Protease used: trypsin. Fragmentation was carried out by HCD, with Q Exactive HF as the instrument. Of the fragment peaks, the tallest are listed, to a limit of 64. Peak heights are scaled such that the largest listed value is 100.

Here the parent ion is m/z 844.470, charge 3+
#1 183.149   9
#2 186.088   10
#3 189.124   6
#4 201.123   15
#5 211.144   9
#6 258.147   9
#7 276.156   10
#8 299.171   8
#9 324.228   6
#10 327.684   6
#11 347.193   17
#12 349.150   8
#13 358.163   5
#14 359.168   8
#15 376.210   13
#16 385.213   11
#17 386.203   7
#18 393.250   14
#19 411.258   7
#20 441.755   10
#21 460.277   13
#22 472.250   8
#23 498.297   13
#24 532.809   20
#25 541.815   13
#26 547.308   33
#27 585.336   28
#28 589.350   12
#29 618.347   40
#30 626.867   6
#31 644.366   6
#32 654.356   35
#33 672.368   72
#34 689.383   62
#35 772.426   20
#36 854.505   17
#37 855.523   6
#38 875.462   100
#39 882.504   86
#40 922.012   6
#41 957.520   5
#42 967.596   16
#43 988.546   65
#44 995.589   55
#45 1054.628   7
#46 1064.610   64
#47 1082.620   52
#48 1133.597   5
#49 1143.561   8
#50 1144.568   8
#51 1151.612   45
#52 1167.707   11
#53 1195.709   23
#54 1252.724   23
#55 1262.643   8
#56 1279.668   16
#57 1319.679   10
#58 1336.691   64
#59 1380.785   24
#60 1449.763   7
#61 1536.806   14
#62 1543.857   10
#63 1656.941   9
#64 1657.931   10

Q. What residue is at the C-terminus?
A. Lysine (K)

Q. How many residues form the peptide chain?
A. It has 23 residues.

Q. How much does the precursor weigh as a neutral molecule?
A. First m/z − 1.00728, then × 3: 2530.388 Da.

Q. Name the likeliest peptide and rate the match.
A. RSDLLSPLLSLGQYLWAASLAEK
Assignment confidence: very high, 99%

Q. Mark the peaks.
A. 875.462 [y8], 882.504 [b8], 672.368 [b6], 988.546 [y9], 1064.610 [b10-H2O], 1336.691 [y12], 689.383 [y7], 995.589 [b9], 1082.620 [b10], 1151.612 [y10], 618.347 [y6], 654.356 [b6-H2O], 547.308 [y5], 585.336 [b5], 1380.785 [b13], 1252.724 [b12], 1195.709 [b11], 772.426 [b14²⁺], 532.809 [b10-H2O²⁺], 347.193 [y3], 854.505 [a8], 1279.668 [y11], 967.596 [a9], 201.123 [internal-LS], 1536.806 [y14], 498.297 [b9²⁺], 376.210 [b7-H2O²⁺], 460.277 [y4], 541.815 [b10²⁺], 589.350 [b11-H2O²⁺], 385.213 [b7²⁺], 1167.707 [a11], 276.156 [y2], 1543.857 [b14], 186.088 [internal-GQ], 441.755 [b8²⁺], 1657.931 [b15+i], 258.147 [y2-H2O], 183.149 [internal-PL-CO], 211.144 [internal-PL], 1656.941 [b15], 359.168 [b3], 472.250 [b4], 349.150 [internal-GQY], 299.171 [internal-LGQ], 1262.643 [y11-NH3], 411.258 [internal-LLSP], 1449.763 [y13], 386.203 [internal-SLGQ], 1054.628 [a10], 324.228 [internal-PLL], 922.012 [b16²⁺], 327.684 [b6-H2O²⁺], 626.867 [b12²⁺], 957.520 [b17²⁺], 1133.597 [y10-H2O]

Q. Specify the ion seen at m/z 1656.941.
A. m/z: 1656.941 | Ion: b15 | Description: the first 15 residues (RSDLLSPLLSLGQYL), charge 1+